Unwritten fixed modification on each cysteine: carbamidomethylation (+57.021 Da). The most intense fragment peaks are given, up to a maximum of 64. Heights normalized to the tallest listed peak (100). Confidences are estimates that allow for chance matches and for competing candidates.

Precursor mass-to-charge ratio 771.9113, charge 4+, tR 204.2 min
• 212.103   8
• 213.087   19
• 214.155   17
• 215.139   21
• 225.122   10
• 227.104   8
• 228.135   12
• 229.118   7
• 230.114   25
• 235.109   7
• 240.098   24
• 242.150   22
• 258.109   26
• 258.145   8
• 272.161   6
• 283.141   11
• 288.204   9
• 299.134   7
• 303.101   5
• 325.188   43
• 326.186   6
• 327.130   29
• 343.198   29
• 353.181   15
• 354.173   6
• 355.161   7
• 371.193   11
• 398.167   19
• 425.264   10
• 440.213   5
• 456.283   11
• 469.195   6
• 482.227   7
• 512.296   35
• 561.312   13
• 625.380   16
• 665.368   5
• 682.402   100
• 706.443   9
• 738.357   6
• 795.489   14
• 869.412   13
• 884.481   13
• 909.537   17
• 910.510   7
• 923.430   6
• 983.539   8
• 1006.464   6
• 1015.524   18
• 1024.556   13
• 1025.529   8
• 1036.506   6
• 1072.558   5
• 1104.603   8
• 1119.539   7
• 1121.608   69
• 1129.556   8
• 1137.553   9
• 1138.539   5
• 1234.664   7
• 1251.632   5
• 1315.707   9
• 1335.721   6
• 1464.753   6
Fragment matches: y6 at 682.402, y10 at 1121.608, b3-H2O at 325.188, y4 at 512.296, int(PDN) at 327.130, b3 at 343.198, int(QE) at 258.109, int(TQ) at 230.114, int(QE-H2O) at 240.098, int(QL) at 242.150, b2 at 215.139, int(PD) at 213.087, y18++ at 1015.524, y8 at 909.537, int(QL-CO) at 214.155, y5 at 625.380, int(LQE-H2O) at 353.181, y7 at 795.489, y9 at 1024.556, y10++ at 561.312, y6+++ at 228.135, int(LQE) at 371.193, b4 at 456.283, y3 at 425.264, y2 at 288.204, int(GLS) at 258.145, int(TQ-H2O) at 212.103, int(LD) at 229.118, int(LPDN) at 440.213, y6-NH3 at 665.368
Candidates:
1. LTQLQELDLSNNHLETLPDNLGLSHLR selected as M+1	0.90
PTMs: none
Formula: C133H219N39O45
Organism: Homo sapiens
Stretches of unproven order: L1-T2, Q5-L9, S10-L17, L26-R27

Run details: In terms of species, the sample is from Homo sapiens. Sample details: material: cell line; strain: CAOV3. Cleavage enzyme: trypsin. Fragmentation by HCD.